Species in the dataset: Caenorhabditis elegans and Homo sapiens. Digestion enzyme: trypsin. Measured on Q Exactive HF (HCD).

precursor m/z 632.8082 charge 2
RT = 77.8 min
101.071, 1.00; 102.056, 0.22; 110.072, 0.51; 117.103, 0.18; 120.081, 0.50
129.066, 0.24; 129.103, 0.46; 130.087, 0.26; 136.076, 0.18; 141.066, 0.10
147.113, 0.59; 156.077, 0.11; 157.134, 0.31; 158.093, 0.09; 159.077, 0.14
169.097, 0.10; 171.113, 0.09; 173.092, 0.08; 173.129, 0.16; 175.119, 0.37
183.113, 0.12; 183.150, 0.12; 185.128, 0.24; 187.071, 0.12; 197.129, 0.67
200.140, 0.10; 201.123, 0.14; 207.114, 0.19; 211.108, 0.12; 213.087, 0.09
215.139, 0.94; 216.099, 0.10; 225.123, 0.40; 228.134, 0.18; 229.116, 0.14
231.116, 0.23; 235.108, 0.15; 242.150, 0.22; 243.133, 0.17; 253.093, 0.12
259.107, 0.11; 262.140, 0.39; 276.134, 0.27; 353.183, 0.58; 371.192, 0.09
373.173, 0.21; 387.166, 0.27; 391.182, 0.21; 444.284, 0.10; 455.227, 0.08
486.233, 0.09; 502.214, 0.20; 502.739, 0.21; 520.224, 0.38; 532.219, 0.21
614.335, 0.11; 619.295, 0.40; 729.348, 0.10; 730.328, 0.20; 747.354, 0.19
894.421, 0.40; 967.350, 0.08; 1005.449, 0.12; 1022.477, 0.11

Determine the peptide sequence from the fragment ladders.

The precursor at m/z 632.8082 with charge 2+ has a neutral mass of 1263.602 Da.

From a start of water plus a proton (19.018), the y ions read from the C-terminal end:
y1 147.113: +128.095 = K
y2 262.140: +115.027 = D
y3 391.182: +129.042 = E
y4 520.224: +129.042 = E
y5 619.295: +99.071 = V
y6 747.354: +128.059 = Q
y7 894.421: +147.067 = F
y8 1022.477: +128.056 = Q
Spacing between the final y ion and MH+: 242.13 = a gap that could be E + L/I, or K + N

b ladder (N-terminus first), start = proton (1.007):
b2 243.133: +242.126 = a gap that could be E + L/I, or K + N
b3 371.192: +128.059 = Q

Reading, N- to C-terminus: [242.126 Da]QFQVEEDK (unresolved stretches are given as masses).

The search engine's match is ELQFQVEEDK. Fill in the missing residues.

242.126: EL, 242.127 by calculation
Whole peptide: calculated 1263.598 Da, measured 1263.602.

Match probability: 99%
Assignments: 101.071 -> Imm-Q | 215.139 -> a2 | 147.113 -> y1 | 353.183 -> b3-H2O | 120.081 -> Imm-F | 129.103 -> y1-H2O | 225.123 -> b2-H2O | 619.295 -> y5 | 894.421 -> y7 | 262.140 -> y2 | 520.224 -> y4 | 276.134 -> QF internal | 130.087 -> y1-NH3 | 242.150 -> LQ internal | 102.056 -> a1 | 373.173 -> y3-H2O | 391.182 -> y3 | 502.739 -> y8-H2O++ | 730.328 -> y6-NH3 | 502.214 -> y4-H2O | 747.354 -> y6 | 228.134 -> QV internal | 243.133 -> b2 | 1005.449 -> y8-NH3 | 1022.477 -> y8 | 200.140 -> QV-CO internal | 729.348 -> y6-H2O | 371.192 -> b3